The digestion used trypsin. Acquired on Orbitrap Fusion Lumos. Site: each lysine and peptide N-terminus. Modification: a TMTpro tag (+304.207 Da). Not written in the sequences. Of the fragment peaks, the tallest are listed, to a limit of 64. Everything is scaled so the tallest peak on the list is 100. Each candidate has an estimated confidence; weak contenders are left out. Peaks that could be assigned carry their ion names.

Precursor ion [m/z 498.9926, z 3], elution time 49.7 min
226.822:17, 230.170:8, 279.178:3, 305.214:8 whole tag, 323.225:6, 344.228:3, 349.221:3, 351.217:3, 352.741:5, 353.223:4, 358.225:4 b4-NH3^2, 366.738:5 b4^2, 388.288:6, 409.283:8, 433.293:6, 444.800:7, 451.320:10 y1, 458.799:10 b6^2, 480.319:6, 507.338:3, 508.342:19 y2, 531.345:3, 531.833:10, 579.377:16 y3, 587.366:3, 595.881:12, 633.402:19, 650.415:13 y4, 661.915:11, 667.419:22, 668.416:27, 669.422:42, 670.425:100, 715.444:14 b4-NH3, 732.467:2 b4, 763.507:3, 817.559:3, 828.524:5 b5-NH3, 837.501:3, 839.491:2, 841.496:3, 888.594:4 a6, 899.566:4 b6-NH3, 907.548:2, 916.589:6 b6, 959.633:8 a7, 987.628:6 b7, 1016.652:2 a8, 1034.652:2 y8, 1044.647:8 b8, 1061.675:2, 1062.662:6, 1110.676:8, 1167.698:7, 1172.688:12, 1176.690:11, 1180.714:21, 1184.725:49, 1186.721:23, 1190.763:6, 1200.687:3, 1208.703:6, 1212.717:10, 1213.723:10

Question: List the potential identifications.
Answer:
- RLGTLAAGK (0.99)

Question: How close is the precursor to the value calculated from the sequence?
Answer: We calculate m/z 498.9919, so the error is +1.4 ppm.

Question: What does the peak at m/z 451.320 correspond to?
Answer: m/z: 451.320 | Ion: y1 | Description: the last residue (K), charge 1+

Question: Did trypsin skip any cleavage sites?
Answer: Number missed: 1, directly after R1.